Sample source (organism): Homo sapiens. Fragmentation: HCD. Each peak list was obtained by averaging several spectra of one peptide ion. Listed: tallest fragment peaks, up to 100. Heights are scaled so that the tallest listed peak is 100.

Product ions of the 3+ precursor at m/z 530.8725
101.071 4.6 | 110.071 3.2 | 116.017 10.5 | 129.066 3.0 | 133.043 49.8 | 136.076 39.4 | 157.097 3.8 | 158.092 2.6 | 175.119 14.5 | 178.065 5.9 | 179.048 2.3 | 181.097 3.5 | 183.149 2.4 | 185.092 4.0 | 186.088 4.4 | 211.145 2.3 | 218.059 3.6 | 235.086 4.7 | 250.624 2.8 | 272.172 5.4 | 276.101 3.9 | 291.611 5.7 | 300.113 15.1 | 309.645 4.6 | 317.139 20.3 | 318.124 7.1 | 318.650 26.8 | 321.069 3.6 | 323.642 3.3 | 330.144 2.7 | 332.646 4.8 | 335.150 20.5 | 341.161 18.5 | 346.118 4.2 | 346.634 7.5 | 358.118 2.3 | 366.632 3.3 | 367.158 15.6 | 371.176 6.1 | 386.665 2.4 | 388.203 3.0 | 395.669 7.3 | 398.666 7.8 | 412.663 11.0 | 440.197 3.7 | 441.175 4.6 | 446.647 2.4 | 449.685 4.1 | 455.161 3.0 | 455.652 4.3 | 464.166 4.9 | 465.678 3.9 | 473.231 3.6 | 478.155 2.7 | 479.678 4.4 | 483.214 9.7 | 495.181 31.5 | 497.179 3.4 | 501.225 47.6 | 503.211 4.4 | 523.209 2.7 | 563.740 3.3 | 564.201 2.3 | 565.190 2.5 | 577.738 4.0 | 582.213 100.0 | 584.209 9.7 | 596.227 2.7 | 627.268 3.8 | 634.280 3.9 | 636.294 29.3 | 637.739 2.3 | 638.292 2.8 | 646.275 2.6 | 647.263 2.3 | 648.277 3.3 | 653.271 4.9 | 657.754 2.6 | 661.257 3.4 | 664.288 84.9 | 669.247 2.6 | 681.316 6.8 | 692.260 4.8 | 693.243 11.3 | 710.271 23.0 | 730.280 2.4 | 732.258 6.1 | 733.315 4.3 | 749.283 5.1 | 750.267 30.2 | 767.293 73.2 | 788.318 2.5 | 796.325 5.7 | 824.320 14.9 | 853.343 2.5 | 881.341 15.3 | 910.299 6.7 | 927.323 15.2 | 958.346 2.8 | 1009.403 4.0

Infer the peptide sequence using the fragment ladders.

Charge 3+ and m/z 530.8725 put the neutral mass of the precursor at 1589.596 Da.

Reading the y ions from the C-terminus, with water plus a proton (19.018) as the start:
y1 175.119: +156.101 = R
y 335.150: +160.031 = possibly C + G
y 495.181: +160.031 = possibly C + G
y 582.213: +87.032 = S
y 710.271: +128.058 = Q
y 767.293: +57.022 = G
y 927.323: +160.030 = possibly C + G
Step from the last y ion to MH+: 663.28 = a gap that this step does not resolve

Starting from a proton (1.007), the b series reads from the N-terminus:
b 317.139: +316.132 = a gap that this step does not resolve
b 501.225: +184.086 = possibly P + S
b 664.288: +163.063 = Y
b 824.320: +160.032 = possibly C + G
b 881.341: +57.021 = G
b 1009.403: +128.062 = Q

The steps fix (316.132 Da)(184.086 Da)Y(160.032 Da)GQS(160.031 Da)(160.031 Da)R, where a mass stands for residues that they leave open.

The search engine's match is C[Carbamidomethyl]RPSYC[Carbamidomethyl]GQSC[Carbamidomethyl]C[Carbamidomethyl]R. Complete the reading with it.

316.132: C[Carbamidomethyl]R, 316.132 by calculation
184.086: PS, 184.085 by calculation
160.032: C[Carbamidomethyl], 160.031 by calculation
160.031: C[Carbamidomethyl], 160.031 by calculation
160.031: C[Carbamidomethyl], 160.031 by calculation
The peptide's calculated mass is 1589.596 Da.

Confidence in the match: 99%
Ion assignments:
- 101.071: immonium Q
- 133.043: a_1
- 136.076: immonium Y
- 157.097: int PS-CO
- 158.092: y_1-NH3
- 175.119: y_1
- 185.092: int PS
- 186.088: int GQ
- 218.059: int C[Carbamidomethyl]G
- 291.611: y_4++
- 300.113: b_2-NH3
- 317.139: b_2
- 318.124: y_2-NH3
- 321.069: int C[Carbamidomethyl]C[Carbamidomethyl]
- 323.642: b_5-H2O++
- 332.646: b_5++
- 335.150: y_2
- 346.118: int C[Carbamidomethyl]GQ
- 346.634: y_5-H2O++
- 412.663: b_6++
- 441.175: b_7++
- 455.161: y_7-H2O++
- 455.652: y_7-NH3++
- 464.166: y_7++
- 473.231: a_4
- 478.155: y_3-NH3
- 483.214: b_4-H2O
- 495.181: y_3
- 501.225: b_4
- 564.201: y_4-H2O
- 565.190: y_4-NH3
- 582.213: y_4
- 636.294: a_5
- 637.739: y_10++
- 646.275: b_5-H2O
- 647.263: b_5-NH3
- 664.288: b_5
- 692.260: y_5-H2O
- 693.243: y_5-NH3
- 710.271: y_5
- 749.283: y_6-H2O
- 750.267: y_6-NH3
- 767.293: y_6
- 796.325: a_6
- 824.320: b_6
- 853.343: a_7
- 881.341: b_7
- 910.299: y_7-NH3
- 927.323: y_7
- 1009.403: b_8